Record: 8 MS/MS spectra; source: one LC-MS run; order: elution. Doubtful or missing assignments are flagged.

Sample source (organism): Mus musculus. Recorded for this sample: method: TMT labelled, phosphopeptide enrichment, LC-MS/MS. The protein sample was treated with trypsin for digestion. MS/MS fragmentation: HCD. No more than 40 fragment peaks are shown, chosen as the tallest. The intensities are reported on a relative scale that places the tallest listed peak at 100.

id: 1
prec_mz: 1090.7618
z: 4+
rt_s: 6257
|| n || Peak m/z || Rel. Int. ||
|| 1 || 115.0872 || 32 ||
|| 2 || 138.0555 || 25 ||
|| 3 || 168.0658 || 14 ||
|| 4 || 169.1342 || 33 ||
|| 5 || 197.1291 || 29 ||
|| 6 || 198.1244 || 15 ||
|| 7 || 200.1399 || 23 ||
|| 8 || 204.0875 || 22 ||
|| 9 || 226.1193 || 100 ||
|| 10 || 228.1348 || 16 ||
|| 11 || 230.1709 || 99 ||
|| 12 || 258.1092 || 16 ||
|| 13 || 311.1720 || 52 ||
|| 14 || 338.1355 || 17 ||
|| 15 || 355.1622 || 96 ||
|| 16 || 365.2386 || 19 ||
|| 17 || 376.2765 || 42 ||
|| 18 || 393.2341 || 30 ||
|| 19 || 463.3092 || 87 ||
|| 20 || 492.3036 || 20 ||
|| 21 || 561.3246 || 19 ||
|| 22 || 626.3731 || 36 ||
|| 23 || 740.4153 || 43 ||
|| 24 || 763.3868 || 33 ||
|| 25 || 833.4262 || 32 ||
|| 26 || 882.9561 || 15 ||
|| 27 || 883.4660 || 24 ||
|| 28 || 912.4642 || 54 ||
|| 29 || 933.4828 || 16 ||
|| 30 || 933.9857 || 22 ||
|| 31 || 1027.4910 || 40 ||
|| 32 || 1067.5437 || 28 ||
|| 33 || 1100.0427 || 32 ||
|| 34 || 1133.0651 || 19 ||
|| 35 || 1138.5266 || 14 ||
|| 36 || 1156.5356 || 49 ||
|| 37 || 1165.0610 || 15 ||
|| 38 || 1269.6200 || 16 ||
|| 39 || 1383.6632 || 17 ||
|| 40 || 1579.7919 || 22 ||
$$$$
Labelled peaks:
mz,ion
376.2765,y1 +K[TMT6plex]
463.3092,y2 +S
626.3731,y3 +Y
740.4153,y4 +N
912.4642,y6 +GD
1027.4910,y7 +D
1156.5356,y8 +E
1269.6200,y9 +I
1383.6632,y10 +N
1579.7919,y12 +PV
393.2341,b1 +[TMT6plex]-Y
492.3036,b2 +V
1138.5266,y8-18
561.3246,b3-98
763.3868,b5-98
833.4262,b11-98^2+
882.9561,b12-98^2+
933.4828,b13-98^2+
1165.0610,b17-98^2+
365.2386,a1
169.1342,internal PV-28
197.1291,internal PV
198.1244,internal PQ-28
200.1399,internal NI-28
226.1193,internal PQ
228.1348,internal NI
258.1092,internal QE
311.1720,internal PVN
355.1622,internal PQE
230.1709,cleaved tag
933.9857,b13-98^2+ iso1
What it could be: {"[TMT6plex]-YVS[Phospho]SDGTEK[TMT6plex]EEVTMQGM[Oxidation]PQEPVNIEDGDNYSK[TMT6plex]": "55%", "[TMT6plex]-YVS[Phospho]SDGTEK[TMT6plex]EEVTM[Oxidation]QGMPQEPVNIEDGDNYSK[TMT6plex]": "35%", "[TMT6plex]-YVSS[Phospho]DGTEK[TMT6plex]EEVTM[Oxidation]QGMPQEPVNIEDGDNYSK[TMT6plex]": "5%"}
Protein match: Ankyrin-2 (Ank2, Q8C8R3) | Position in protein: 3848-3879 | Species: Mus musculus | Measured neutral mass: 4359.018 Da

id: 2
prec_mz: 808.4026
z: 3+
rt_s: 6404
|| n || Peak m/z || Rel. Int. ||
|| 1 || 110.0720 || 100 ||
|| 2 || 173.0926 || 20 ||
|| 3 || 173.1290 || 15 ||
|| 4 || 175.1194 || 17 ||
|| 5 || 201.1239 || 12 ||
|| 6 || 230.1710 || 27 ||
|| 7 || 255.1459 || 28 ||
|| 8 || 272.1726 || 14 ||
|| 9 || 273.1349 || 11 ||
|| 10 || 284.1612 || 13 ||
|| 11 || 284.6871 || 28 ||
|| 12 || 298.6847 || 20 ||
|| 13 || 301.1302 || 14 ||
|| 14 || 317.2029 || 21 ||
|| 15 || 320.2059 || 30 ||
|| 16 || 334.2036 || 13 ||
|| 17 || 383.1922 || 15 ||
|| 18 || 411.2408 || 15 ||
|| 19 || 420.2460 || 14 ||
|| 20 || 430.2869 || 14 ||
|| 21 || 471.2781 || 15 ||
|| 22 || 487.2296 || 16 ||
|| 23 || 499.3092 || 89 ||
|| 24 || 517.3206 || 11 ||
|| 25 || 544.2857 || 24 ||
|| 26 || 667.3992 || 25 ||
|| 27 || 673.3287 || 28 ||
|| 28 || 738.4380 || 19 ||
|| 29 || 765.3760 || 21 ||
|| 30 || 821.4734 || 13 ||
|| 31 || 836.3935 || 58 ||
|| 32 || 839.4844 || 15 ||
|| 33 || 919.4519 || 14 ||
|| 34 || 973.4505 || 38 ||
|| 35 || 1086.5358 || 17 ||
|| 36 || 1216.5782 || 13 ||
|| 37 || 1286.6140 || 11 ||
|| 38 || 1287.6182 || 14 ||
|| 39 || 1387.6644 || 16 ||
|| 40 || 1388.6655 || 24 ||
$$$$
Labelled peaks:
mz,ion
175.1194,y1 +R
272.1726,y2 +P
544.2857,y5 +QGS
673.3287,y6 +E
836.3935,y7 +Y
973.4505,y8 +H
487.2296,y8^2+
1086.5358,y9 +L
1286.6140,y11 +AE
1387.6644,y12 +T
317.2029,b1 +[TMT6plex]-S
430.2869,b2 +L
765.3760,b5 +S[Phospho]PA
255.1459,y2-17
499.3092,b3-98
667.3992,b5-98
738.4380,b6-98
839.4844,b7-98
919.4519,b7-18
173.0926,internal AT
173.1290,internal TV-28
201.1239,internal TV
273.1349,internal HY-28
301.1302,internal HY
110.0720,immonium H
230.1710,cleaved tag
1287.6182,y11 iso1
1388.6655,y12 iso1
What it could be: {"[TMT6plex]-SLS[Phospho]PAATVTAELHYEQGSPR": "99%"}
Mass error: +5.2 ppm | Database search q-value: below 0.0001 | Protein match: Phospholipid transfer protein C2CD2L (C2cd2l, Q80X80) | Position in protein: 394-413 | Species: Mus musculus | Measured neutral mass: 2422.186 Da

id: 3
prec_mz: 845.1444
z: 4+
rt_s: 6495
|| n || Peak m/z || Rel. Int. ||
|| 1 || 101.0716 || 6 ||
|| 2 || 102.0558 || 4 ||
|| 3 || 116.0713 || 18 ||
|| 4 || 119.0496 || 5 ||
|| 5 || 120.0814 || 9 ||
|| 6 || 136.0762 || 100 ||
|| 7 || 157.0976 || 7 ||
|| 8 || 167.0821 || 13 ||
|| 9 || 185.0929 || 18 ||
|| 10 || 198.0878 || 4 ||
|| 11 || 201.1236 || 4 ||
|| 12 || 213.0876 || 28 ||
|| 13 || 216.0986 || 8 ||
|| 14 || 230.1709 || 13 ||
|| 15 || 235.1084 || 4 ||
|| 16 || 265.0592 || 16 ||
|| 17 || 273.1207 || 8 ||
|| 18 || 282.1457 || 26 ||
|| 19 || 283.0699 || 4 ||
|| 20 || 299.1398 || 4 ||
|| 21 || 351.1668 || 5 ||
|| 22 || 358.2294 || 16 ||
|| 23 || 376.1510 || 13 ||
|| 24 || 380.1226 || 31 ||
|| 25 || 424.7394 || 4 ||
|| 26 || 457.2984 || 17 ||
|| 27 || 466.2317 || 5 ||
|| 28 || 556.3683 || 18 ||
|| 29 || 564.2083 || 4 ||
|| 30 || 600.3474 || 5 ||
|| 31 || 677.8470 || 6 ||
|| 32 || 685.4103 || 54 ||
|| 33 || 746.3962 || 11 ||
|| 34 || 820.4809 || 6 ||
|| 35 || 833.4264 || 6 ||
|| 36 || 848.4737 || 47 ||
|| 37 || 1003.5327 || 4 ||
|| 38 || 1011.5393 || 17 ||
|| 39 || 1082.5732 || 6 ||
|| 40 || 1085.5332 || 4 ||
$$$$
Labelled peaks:
mz,ion
116.0713,y1 +P
283.0699,y2 +S[Phospho]
380.1226,y3 +P
564.2083,y5 +PS
358.2294,b1 +[TMT6plex]-Q
457.2984,b2 +V
556.3683,b3 +V
685.4103,b4 +E
848.4737,b5 +Y
1011.5393,b6 +Y
1082.5732,b7 +A
185.0929,y2-98
265.0592,y2-18
282.1457,y3-98
466.2317,y5-98
820.4809,a5
198.0878,internal SQ-18
216.0986,internal SQ
235.1084,internal YA
273.1207,internal SQG
101.0716,immonium Q
102.0558,immonium E
136.0762,immonium Y
230.1709,cleaved tag
What it could be: {"[TMT6plex]-QVVEYYASQGIS[Phospho]PGAPRPSTPAM[Oxidation]TPSPS[Phospho]P": "35%", "[TMT6plex]-QVVEYYASQGISPGAPRPST[Phospho]PAM[Oxidation]TPSPS[Phospho]P": "25%", "[TMT6plex]-QVVEYYASQGISPGAPRPSTPAM[Oxidation]T[Phospho]PSPS[Phospho]P": "15%", "[TMT6plex]-QVVEYYASQGISPGAPRPS[Phospho]TPAM[Oxidation]TPSPS[Phospho]P": "10%", "another sequence or form": "15%"}
Protein match: Copine-6 (Cpne6, Q9Z140) | Position in protein: 529-557 | Species: Mus musculus | Measured neutral mass: 3376.548 Da

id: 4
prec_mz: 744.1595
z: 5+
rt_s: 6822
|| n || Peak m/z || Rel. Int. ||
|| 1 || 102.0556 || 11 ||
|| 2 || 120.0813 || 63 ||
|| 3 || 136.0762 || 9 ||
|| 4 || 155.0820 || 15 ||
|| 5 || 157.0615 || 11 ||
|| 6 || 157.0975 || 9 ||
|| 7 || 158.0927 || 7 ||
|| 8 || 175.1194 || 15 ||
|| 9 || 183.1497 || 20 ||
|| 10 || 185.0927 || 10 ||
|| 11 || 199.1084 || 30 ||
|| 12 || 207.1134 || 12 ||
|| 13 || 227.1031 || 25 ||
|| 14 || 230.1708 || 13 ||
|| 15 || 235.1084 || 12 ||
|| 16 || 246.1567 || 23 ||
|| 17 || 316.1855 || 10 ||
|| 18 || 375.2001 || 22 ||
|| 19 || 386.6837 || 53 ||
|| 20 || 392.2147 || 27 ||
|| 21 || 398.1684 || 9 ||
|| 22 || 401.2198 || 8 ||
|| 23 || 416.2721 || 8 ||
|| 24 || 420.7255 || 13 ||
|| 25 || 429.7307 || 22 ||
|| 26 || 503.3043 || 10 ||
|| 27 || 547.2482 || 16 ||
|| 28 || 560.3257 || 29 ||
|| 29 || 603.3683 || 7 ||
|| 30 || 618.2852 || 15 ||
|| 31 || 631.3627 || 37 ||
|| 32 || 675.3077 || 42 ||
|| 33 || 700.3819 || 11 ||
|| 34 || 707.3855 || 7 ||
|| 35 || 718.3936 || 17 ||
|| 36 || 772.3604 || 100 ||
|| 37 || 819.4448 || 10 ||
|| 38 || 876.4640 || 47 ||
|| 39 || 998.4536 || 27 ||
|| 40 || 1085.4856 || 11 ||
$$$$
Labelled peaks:
mz,ion
175.1194,y1 +R
246.1567,y2 +A
375.2001,y3 +E
547.2482,y5 +GD
618.2852,y6 +A
675.3077,y7 +G
772.3604,y8 +P
386.6837,y8^2+
998.4536,y10 +PE
1085.4856,y11 +S
416.2721,b2 +[TMT6plex]-SV
503.3043,b3 +S
560.3257,b4 +G
631.3627,b5 +A
718.3936,b6 +S
819.4448,b7 +T
876.4640,b8 +G
158.0927,y1-17
700.3819,b6-18
603.3683,a5
155.0820,internal PG
157.0975,internal SP-28
185.0927,internal SP
199.1084,internal PE-28
207.1134,internal FS-28
227.1031,internal PE
235.1084,internal FS
398.1684,internal PGAGD
102.0556,immonium E
120.0813,immonium F
230.1708,cleaved tag
What it could be: {"[TMT6plex]-SVSGASTGLSSS[Phospho]PLSSPRSPVFSFSPEPGAGDEAR": "20%", "[TMT6plex]-SVSGASTGLSSSPLSSPRS[Phospho]PVFSFSPEPGAGDEAR": "15%", "[TMT6plex]-SVSGASTGLSSSPLSS[Phospho]PRSPVFSFSPEPGAGDEAR": "15%", "[TMT6plex]-SVSGASTGLS[Phospho]SSPLSSPRSPVFSFSPEPGAGDEAR": "10%", "another sequence or form": "40%"}
Measured neutral mass: 3715.761 Da

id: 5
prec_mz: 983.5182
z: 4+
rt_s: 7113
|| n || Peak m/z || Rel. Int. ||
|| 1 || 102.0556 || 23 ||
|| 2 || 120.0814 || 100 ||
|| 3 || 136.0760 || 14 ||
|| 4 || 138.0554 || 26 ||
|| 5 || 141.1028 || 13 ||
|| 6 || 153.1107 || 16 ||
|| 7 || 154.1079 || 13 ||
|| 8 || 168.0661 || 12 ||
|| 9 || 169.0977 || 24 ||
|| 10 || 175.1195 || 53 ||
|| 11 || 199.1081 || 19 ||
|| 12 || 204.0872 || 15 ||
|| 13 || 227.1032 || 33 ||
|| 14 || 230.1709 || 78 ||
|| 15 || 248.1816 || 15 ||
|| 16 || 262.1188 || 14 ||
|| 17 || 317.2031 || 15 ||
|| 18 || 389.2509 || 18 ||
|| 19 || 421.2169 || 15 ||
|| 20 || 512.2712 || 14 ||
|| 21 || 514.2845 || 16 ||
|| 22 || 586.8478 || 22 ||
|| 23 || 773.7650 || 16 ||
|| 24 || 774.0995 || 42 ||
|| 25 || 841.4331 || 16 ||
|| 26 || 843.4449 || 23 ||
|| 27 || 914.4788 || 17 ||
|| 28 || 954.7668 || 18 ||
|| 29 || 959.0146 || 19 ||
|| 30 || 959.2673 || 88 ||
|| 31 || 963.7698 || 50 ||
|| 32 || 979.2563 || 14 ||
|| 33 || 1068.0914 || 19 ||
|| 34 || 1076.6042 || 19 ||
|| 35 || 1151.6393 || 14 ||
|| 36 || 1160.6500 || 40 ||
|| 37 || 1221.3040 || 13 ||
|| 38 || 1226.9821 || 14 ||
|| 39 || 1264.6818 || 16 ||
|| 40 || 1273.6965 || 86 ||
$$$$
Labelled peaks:
mz,ion
175.1195,y1 +R
389.2509,y3 +TI
1076.6042,y17^2+
1160.6500,y19^2+ +PA
774.0995,y19^3+
1273.6965,y21^2+ +PE
317.2031,b1 +[TMT6plex]-S
1068.0914,y17-17^2+
1151.6393,y19-18^2+
1264.6818,y21-18^2+
514.2845,b3-98
959.0146,parent-98^4+
979.2563,parent-17^4+
141.1028,internal PA-28
169.0977,internal PA
199.1081,internal PE-28
227.1032,internal PE
262.1188,internal FN
102.0556,immonium E
120.0814,immonium F
230.1709,cleaved tag
What it could be: {"[TMT6plex]-SQS[Phospho]LTNAFNLPEPAPPRPSLSQDEVK[TMT6plex]AETIR": "50%", "[TMT6plex]-SQSLT[Phospho]NAFNLPEPAPPRPSLSQDEVK[TMT6plex]AETIR": "5%", "another sequence or form": "45%"}
Measured neutral mass: 3930.044 Da

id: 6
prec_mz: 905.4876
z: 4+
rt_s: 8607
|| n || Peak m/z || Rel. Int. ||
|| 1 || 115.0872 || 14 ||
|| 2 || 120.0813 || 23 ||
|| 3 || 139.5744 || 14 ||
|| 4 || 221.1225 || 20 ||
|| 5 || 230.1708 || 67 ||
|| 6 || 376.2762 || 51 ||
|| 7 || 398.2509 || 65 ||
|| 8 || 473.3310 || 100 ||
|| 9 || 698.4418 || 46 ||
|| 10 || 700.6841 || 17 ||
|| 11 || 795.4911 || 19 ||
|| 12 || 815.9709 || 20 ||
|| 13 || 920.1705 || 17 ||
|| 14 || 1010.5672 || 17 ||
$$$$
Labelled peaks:
mz,ion
376.2762,y1 +K[TMT6plex]
473.3310,y2 +P
698.4418,y4 +PQ
795.4911,y5 +P
398.2509,y5^2+
815.9709,b11^2+
230.1708,cleaved tag
What it could be: {"[TMT6plex]-VATLAEGK[TMT6plex]EWSLESS[Phospho]PAQNWTPPQPK[TMT6plex]": "30%", "[TMT6plex]-VATLAEGK[TMT6plex]EWSLESSPAQNWT[Phospho]PPQPK[TMT6plex]": "15%", "[TMT6plex]-VAT[Phospho]LAEGK[TMT6plex]EWSLESSPAQNWTPPQPK[TMT6plex]": "5%", "[TMT6plex]-VATLAEGK[TMT6plex]EWSLES[Phospho]SPAQNWTPPQPK[TMT6plex]": "5%", "another sequence or form": "45%"}
Measured neutral mass: 3617.921 Da

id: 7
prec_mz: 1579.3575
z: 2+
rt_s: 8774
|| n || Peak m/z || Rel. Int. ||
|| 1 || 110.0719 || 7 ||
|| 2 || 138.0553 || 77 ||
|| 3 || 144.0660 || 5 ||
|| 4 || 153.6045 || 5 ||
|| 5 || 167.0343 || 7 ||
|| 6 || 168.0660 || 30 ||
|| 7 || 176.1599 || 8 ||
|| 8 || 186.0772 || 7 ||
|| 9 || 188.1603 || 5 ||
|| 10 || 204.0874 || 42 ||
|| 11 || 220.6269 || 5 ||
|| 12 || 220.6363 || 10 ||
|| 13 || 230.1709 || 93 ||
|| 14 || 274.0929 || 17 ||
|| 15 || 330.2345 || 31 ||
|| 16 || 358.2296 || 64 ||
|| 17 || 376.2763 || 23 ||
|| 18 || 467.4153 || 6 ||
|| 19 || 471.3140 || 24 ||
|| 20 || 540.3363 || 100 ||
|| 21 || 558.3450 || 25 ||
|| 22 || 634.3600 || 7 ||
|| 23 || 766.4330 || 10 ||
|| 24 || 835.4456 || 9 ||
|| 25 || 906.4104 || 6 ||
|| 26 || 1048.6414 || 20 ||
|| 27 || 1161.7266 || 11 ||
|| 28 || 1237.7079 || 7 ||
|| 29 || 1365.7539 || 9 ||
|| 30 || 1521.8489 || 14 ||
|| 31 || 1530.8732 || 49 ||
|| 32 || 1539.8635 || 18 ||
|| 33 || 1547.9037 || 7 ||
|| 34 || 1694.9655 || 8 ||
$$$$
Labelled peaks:
mz,ion
376.2763,y1 +K[TMT6plex]
634.3600,y3 +EE
1048.6414,y5 +GK[TMT6plex]
1161.7266,y6 +L
1547.9037,y10
1694.9655,y11 +F
358.2296,b1 +[TMT6plex]-Q
471.3140,b2 +L
1530.8732,y10-17
540.3363,b3-98
766.4330,b5-98
1237.7079,b10-98
1365.7539,b11-98
330.2345,a1
230.1709,cleaved tag
What it could be: {"[TMT6plex]-QLS[Phospho]PESLGTLQFGELSLGK[TMT6plex]EEK[TMT6plex]": "75%", "[TMT6plex]-QLSPES[Phospho]LGTLQFGELSLGK[TMT6plex]EEK[TMT6plex]": "20%"}
Protein match: Microtubule-associated protein 1A (Map1a, Q9QYR6) | Position in protein: 1203-1224 | Species: Mus musculus | Measured neutral mass: 3156.700 Da

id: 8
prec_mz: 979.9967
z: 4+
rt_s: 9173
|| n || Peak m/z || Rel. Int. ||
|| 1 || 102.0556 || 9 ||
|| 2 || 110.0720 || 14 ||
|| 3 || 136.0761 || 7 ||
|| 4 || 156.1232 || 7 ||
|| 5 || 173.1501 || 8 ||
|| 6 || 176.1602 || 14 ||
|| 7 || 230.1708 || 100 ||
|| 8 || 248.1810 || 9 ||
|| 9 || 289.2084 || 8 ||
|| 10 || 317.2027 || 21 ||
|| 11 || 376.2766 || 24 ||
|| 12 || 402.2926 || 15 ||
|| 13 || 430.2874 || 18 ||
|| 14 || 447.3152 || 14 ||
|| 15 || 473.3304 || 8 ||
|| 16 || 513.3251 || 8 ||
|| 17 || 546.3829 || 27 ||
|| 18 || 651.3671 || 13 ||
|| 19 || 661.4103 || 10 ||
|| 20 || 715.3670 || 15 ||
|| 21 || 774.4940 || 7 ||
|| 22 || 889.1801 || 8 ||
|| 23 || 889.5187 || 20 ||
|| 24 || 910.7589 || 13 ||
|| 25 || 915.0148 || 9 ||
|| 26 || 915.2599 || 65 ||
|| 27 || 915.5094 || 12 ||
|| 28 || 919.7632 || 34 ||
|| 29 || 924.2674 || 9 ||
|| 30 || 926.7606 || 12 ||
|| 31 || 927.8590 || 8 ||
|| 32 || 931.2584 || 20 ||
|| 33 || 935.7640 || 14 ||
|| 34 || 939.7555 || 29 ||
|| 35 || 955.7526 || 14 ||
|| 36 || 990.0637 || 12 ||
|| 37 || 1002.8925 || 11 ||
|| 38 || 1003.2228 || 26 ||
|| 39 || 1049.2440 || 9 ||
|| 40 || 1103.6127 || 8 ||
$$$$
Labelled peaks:
mz,ion
376.2766,y1 +K[TMT6plex]
447.3152,y2 +A
546.3829,y3 +V
661.4103,y4 +D
774.4940,y5 +I
1103.6127,y8 +AEE
990.0637,y13^2+
889.1801,y17^3+
1002.8925,y20^3+ +PED
317.2027,b1 +[TMT6plex]-S
430.2874,b2 +L
513.3251,b3-64
289.2084,a1
402.2926,a2
102.0556,immonium E
230.1708,cleaved tag
889.5187,y17^3+ iso1
1003.2228,y20^3+ iso1
What it could be: {"[TMT6plex]-SLM[Oxidation]S[Phospho]S[Phospho]PEDLTK[TMT6plex]DFEELK[TMT6plex]AEEIDVAK[TMT6plex]": "65%", "[TMT6plex]-SLM[Oxidation]SS[Phospho]PEDLT[Phospho]K[TMT6plex]DFEELK[TMT6plex]AEEIDVAK[TMT6plex]": "15%", "[TMT6plex]-SLM[Oxidation]S[Phospho]SPEDLT[Phospho]K[TMT6plex]DFEELK[TMT6plex]AEEIDVAK[TMT6plex]": "5%"}
Protein match: Microtubule-associated protein 1B (Map1b, P14873) | Position in protein: 825-849 | Species: Mus musculus | Measured neutral mass: 3915.958 Da